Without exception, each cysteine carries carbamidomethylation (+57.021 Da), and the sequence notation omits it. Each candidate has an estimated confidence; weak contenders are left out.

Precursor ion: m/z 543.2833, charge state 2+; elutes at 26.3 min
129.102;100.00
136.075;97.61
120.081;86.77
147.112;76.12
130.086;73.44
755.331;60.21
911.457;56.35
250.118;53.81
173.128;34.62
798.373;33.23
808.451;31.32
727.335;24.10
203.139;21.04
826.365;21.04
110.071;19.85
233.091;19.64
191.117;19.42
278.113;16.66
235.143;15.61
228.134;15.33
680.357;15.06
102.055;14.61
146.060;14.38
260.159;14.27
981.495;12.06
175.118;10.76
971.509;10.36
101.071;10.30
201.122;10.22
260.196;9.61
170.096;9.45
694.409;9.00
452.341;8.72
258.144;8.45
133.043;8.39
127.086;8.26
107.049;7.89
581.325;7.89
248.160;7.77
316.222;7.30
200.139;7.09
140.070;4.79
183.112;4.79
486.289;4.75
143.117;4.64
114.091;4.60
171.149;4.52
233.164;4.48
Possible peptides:
* NYNLVEALK with a sodium ion in place of a proton (+21.982 Da); the site is not settled (prob. 90%)
Neutral mass: 1084.552 Da
Identified fragments:
- y1, 147.112
- y2, 260.196
- y5, 581.325
- y6, 694.409
- y7, 808.451
- y8, 971.509
- b2, 278.113
- b6, 755.331
- b7, 826.365
- y1-H2O, 129.102
- y1-NH3, 130.086
- a2, 250.118
- a6, 727.335
- a7, 798.373
- int. NL-CO, 200.139
- int. NL, 228.134
- Y immonium, 136.075

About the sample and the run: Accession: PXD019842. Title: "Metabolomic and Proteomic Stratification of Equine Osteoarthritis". In terms of species, the sample is from Equus caballus. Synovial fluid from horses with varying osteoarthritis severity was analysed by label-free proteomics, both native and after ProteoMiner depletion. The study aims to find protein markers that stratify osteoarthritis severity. Digestion: trypsin. The mass spectrometer was Q Exactive.